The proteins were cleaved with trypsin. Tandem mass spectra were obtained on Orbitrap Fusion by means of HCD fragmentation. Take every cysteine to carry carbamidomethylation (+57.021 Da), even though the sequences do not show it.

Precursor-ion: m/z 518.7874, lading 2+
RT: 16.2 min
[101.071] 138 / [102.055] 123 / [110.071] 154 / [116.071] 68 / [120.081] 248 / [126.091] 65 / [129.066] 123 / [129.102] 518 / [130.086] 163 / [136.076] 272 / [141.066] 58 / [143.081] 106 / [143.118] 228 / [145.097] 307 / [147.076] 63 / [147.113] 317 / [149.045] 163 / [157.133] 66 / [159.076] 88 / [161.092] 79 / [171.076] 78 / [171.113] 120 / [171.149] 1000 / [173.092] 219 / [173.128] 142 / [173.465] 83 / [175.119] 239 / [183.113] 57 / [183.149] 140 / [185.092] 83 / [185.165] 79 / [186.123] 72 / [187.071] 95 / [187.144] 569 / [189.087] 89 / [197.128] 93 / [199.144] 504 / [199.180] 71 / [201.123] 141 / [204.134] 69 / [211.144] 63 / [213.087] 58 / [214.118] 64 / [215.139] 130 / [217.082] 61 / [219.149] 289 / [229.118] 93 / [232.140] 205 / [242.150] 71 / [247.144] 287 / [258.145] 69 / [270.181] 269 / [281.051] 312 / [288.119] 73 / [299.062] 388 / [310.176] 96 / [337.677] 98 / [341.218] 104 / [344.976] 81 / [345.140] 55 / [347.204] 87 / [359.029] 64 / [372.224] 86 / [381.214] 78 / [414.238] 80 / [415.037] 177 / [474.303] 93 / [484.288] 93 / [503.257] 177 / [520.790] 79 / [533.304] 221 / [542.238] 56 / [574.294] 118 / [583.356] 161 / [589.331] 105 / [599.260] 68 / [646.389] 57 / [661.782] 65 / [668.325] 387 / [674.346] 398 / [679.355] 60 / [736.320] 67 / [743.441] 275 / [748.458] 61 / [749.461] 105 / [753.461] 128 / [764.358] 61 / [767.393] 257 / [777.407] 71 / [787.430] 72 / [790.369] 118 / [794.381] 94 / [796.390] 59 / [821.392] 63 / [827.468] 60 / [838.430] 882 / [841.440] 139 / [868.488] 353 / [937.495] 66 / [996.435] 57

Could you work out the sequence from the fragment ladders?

The precursor, m/z 518.7874 with charge state 2+, has neutral mass 1035.560 Da.

Reading the y ions from the C-terminus, with water plus a proton (19.018) as the start:
y1 147.113: +128.095 = K
y2 310.176: +163.063 = Y
y3 381.214: +71.038 = A
y 668.325: +287.111 = perhaps T + W (order unknown)
y 767.393: +99.068 = V
y 838.430: +71.037 = A
y 937.495: +99.065 = V
MH+ exceeds the last y ion by 99.07, corresponding to V

The b-ion series, read from the N-terminus, with a start of 1.007 (one proton):
b2 199.144: +198.137 = perhaps V + V
b3 270.181: +71.037 = A

So far the sequence reads VVAV<287.111>AYK, with masses in place of the unread parts.

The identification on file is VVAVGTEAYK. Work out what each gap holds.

GTE accounts for the 287.111 gap (calc. 287.112).
Peptide mass: 1035.560 Da (calculated).

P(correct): 0.99
Labelled peaks:
147.113,y1
310.176,y2
381.214,y3
668.325,y6
767.393,y7
838.430,y8
937.495,y9
199.144,b2
270.181,b3
129.102,y1-18
130.086,y1-17
171.149,a2
258.145,VGT internal
288.119,GTE internal
102.055,immonium E
136.076,immonium Y